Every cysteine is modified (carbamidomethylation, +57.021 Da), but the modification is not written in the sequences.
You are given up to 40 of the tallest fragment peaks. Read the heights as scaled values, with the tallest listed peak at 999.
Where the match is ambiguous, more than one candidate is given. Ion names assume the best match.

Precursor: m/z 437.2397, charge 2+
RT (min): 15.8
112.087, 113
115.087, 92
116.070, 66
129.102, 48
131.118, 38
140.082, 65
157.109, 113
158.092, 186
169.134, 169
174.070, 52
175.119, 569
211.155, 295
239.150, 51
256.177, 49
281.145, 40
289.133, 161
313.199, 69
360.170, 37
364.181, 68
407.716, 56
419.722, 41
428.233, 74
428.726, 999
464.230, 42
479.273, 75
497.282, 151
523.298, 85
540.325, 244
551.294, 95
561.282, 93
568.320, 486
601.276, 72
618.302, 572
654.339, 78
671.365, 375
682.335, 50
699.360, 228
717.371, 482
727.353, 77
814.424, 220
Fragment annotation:
112.087 → immonium R-NH3
157.109 → y1-H2O
158.092 → y1-NH3
175.119 → y1
239.150 → b2-NH3
256.177 → b2
281.145 → y5++
289.133 → y2-NH3
313.199 → b3
360.170 → y3-NH3
428.233 → p-H2O++
428.726 → p-NH3++
464.230 → y4
479.273 → b5-H2O
497.282 → b5
540.325 → a6
551.294 → b6-NH3
561.282 → y5
568.320 → b6
601.276 → y6-NH3
618.302 → y6
671.365 → a7
682.335 → b7-NH3
699.360 → b7
717.371 → y7
Candidate: RVGPSAMR [very high, 99%]
Modified residues: none; Formula: C35H64N14O10S; Calculated mass: 872.4651 Da; Precursor mass error: -0.2 ppm; Explained intensity: 79%; Bonds covered: 7 of 7; Observed mass: 872.465 Da; Stretches of unproven order: none

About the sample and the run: Material from Homo sapiens was analysed. Sample conditions: clinical group: histologically normal; time: adult; material: pancreas; extract: basic reversed-phase peptide fractionation; method: basic reversed-phase fractionation, LTQ Orbitrap Elite; fraction: 19. The digest was prepared with trypsin. Ions fragmented via HCD.